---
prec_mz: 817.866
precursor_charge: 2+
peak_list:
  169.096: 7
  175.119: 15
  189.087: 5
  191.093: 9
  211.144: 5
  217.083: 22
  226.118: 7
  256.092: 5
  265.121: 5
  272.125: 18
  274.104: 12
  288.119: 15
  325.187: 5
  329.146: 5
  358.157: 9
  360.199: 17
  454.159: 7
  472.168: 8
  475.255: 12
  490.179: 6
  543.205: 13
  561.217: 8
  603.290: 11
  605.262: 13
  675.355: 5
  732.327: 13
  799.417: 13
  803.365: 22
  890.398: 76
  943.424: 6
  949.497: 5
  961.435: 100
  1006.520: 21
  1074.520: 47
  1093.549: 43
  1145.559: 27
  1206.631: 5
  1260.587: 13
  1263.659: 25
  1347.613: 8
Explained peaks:
175.119: y1
189.087: a2
217.083: b2
256.092: int DAS-H2O
274.104: int DAS
288.119: b3
329.146: int AEQ
360.199: y3
472.168: b5-H2O
490.179: b5
543.205: b6-H2O
561.217: b6
603.290: y5
732.327: y6
803.365: y7
890.398: y8
943.424: y9-H2O
961.435: y9
1074.520: y10
1145.559: y11
1260.587: y12
1347.613: y13
Match: TDASDALASAEQDANR
Confidence: 0.99
Close rivals: nothing close
Modified residues: none
Chemical formula: C63H103N21O30
Calculated mass: 1633.7180 Da
Explained intensity: 68%
Cleavages seen: 12 of 15
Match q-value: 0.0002
Source protein: Large Ala/Glu-rich protein (SRIMR7_12445, A0ABY3YYP5)
Taxon: Streptomyces rimosus
Neutral mass: 1633.717 Da
Order not shown by the fragments: T1-D2, Q12-D13, A14-N15

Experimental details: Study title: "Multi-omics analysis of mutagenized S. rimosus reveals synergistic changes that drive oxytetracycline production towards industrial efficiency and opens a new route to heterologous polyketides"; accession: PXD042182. This one is from Streptomyces rimosus subsp. rimosus. Conditions of this sample: material: cells. The proteins underwent trypsin digestion. The spectra were recorded on Q Exactive HF. The software merged each recognised isotope cluster into one peak at charge 1.